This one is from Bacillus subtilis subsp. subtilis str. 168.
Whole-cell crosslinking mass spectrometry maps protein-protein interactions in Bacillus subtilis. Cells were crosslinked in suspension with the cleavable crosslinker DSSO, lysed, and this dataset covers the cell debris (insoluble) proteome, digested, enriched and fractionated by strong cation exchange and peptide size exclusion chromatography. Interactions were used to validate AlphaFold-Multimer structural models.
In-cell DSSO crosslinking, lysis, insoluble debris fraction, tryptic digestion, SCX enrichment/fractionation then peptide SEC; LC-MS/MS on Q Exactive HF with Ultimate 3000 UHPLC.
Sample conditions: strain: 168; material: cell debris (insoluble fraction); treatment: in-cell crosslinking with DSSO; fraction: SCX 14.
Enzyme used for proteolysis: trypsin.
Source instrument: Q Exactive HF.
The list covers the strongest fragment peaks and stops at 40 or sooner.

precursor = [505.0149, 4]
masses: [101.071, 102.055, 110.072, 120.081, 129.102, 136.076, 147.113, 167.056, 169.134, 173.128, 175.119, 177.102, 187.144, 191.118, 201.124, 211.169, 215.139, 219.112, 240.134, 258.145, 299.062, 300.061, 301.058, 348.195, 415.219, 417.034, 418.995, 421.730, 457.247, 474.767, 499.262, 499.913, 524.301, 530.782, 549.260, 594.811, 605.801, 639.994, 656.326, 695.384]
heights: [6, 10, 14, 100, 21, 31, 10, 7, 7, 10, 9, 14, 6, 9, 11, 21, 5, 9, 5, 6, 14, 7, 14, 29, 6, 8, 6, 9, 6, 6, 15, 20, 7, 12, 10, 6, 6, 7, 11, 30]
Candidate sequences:
  VTKEELEQFAFPVSHQK, firm, 99%
Modified residues: none
Theoretical neutral mass: 2016.0316 Da
Mass error: -0.6 ppm
Share of listed intensity explained: 60%
Bonds covered: 9 of 16
Protein's organism: Bacillus subtilis
Precursor neutral mass: 2016.030 Da
Residues the ladder does not order: K3-E7, P12-V13, S14-Q16
Peaks accounted for: 101.071 imm(Q), 102.055 imm(E), 110.072 imm(H), 120.081 imm(F), 129.102 y1-H2O, 147.113 y1, 173.128 a2, 191.118 internal FA-CO, 201.124 b2, 219.112 internal FA, 258.145 y2-NH3, 348.195 y6++, 415.219 b7++, 421.730 y7++, 457.247 y8++, 499.262 y4, 530.782 y9++, 594.811 y10++, 639.994 y16+++, 695.384 y6